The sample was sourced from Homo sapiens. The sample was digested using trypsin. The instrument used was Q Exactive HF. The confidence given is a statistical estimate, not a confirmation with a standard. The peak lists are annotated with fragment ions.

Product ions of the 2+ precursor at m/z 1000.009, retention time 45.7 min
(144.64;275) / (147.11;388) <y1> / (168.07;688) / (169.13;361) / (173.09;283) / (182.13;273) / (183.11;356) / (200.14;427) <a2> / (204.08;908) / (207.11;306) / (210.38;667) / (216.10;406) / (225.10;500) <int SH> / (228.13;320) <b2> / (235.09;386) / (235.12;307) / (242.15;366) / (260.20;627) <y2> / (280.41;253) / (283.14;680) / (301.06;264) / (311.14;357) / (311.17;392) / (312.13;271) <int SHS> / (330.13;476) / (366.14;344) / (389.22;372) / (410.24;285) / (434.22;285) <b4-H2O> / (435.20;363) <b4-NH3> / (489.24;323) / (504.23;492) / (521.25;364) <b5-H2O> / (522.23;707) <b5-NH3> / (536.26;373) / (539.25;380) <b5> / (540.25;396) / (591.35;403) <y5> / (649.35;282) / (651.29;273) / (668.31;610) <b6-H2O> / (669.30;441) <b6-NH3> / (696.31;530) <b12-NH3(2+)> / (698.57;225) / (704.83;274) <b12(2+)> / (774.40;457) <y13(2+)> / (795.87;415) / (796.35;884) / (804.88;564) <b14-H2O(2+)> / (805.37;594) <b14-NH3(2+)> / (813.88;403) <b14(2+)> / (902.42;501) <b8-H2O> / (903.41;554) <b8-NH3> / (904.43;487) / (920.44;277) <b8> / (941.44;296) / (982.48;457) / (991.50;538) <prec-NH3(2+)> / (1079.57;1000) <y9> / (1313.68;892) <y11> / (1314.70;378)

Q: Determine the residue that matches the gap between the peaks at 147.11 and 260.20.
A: Difference 113.09, in line with leucine or isoleucine (L/I) (residue mass 113.08).

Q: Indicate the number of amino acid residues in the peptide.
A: It has 17 residues.

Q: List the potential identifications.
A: QVSHSFPHPLYDMSLLK, 99%

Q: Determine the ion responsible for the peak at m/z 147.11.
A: The ion y1 gives the peak at m/z 147.11; it corresponds to the last residue (K), charge 1+.

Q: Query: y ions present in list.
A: y1, y2, y5, y9, y11 and y13.

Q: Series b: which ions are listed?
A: b2, b5, b8, b12 and b14.